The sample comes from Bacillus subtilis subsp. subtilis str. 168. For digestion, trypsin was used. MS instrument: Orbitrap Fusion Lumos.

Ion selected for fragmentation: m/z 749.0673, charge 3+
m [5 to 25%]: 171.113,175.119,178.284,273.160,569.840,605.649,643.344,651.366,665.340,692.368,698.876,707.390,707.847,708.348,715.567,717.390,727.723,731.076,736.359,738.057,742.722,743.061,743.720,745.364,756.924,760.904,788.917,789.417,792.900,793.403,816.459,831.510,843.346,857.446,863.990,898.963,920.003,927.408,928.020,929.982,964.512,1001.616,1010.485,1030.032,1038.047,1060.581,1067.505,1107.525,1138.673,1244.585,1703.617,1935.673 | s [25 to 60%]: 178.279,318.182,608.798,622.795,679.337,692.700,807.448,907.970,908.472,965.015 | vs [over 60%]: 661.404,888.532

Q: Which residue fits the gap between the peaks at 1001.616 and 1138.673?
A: gap=137.057; residue=histidine (H); residue mass=137.059

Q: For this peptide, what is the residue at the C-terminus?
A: R = arginine.

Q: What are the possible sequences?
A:
* GLFITHGHEDHIGGIPYLLR 0.99

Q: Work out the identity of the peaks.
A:
171.113 b2
175.119 y1
318.182 b3
569.840 y10++
622.795 b11++
643.344 y17+++
651.366 b6-H2O
661.404 y5
679.337 b12++
692.368 y18+++
692.700 y18+++ iso1
707.847 b13++
708.348 b13++ iso1
736.359 b14++
743.061 precursor-H2O+++
788.917 y14++
789.417 y14++ iso1
792.900 b15++
793.403 b15++ iso1
831.510 y7
857.446 y15++
888.532 y8
898.963 y16-H2O++
907.970 y16++
908.472 y16++ iso1
964.512 y17++
965.015 y17++ iso1
1001.616 y9
1038.047 y18++
1107.525 b10
1138.673 y10
1244.585 b11